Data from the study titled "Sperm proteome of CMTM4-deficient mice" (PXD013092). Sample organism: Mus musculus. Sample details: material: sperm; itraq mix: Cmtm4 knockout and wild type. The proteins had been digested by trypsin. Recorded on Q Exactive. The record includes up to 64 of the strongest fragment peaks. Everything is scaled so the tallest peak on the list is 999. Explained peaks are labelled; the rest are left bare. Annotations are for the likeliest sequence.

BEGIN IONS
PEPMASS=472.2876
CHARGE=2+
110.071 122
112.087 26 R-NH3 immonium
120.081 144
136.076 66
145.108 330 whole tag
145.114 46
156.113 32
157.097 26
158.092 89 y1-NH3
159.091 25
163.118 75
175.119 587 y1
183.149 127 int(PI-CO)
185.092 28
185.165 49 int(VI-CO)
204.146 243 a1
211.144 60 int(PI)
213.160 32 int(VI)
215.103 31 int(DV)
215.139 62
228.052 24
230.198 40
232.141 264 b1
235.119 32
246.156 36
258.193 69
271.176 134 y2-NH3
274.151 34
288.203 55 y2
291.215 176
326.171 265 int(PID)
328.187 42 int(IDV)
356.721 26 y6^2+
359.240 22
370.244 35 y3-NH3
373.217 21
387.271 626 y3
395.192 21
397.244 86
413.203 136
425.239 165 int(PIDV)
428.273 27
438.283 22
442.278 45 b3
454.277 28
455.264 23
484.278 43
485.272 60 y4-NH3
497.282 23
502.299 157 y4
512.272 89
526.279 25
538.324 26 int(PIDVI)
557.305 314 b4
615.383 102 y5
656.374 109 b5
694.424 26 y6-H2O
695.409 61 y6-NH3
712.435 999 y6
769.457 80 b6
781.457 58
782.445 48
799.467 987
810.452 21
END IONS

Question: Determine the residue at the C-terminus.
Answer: Arginine, written R.

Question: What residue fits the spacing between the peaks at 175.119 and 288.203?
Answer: gap=113.084; residue=leucine or isoleucine (L/I); residue mass=113.084

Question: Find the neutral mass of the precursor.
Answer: The m/z less the proton mass (1.00728), all multiplied by 2, is 942.561 Da.

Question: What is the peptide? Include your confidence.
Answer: (+144.10)-SPIDVIR (firm)

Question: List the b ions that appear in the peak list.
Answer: b1, b3, b4, b5 and b6.

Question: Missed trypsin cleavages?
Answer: No missed cleavages.

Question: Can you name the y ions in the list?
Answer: y1, y2, y3, y4, y5 and y6.

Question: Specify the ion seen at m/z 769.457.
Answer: The signal at m/z 769.457 is annotated b6: the first 6 residues (SPIDVI), charge 1+.